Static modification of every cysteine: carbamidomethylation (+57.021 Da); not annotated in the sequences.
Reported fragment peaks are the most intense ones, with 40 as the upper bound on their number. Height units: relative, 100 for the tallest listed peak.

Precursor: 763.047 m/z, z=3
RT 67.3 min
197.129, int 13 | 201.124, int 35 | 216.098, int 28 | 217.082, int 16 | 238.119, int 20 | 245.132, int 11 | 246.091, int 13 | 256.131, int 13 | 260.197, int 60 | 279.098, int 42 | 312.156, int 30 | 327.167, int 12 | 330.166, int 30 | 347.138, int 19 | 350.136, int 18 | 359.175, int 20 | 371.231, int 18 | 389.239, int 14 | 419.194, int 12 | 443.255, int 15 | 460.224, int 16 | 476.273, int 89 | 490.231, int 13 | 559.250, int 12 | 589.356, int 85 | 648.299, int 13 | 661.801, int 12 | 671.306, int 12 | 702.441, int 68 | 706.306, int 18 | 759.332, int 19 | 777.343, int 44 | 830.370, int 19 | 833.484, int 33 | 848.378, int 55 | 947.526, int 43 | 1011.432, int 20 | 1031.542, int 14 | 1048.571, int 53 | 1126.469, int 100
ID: APGTYSAEAYDITNMIISEIK
Confidence in the match: near certain
Other possibilities: none
Formula: C101H159N23O35S; Theoretical neutral mass: 2286.1090 Da; Share of listed intensity explained: 92%; Bonds covered: 14 of 20; Neutral mass: 2286.119 Da; Residues whose order the peaks leave open: A1-T4, S6-A7, Y10-D11, I20-K21
Assignments:
m/z 260.197: y2+
m/z 389.239: y3+
m/z 476.273: y4+
m/z 589.356: y5+
m/z 702.441: y6+
m/z 833.484: y7+
m/z 947.526: y8+
m/z 1048.571: y9+
m/z 327.167: b4+
m/z 490.231: b5+
m/z 648.299: b7+
m/z 777.343: b8+
m/z 848.378: b9+
m/z 1126.469: b11+
m/z 371.231: y3-H2O+
m/z 1031.542: y9-NH3+
m/z 559.250: b6-H2O+
m/z 759.332: b8-H2O+
m/z 830.370: b9-H2O+
m/z 201.124: internal-IS
m/z 216.098: internal-TN
m/z 217.082: internal-SE
m/z 238.119: internal-PGT-H2O
m/z 245.132: internal-MI
m/z 246.091: internal-NM
m/z 256.131: internal-PGT
m/z 279.098: internal-YD
m/z 312.156: internal-DIT-H2O
m/z 330.166: internal-DIT
m/z 347.138: internal-TNM
m/z 350.136: internal-AYD
m/z 359.175: internal-NMI
m/z 419.194: internal-PGTY
m/z 460.224: internal-ITNM

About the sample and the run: In terms of species, the sample is from Streptomyces peucetius subsp. caesius. Proteins were subjected to digestion with trypsin. Fragmentation: HCD; instrument: Q Exactive HF.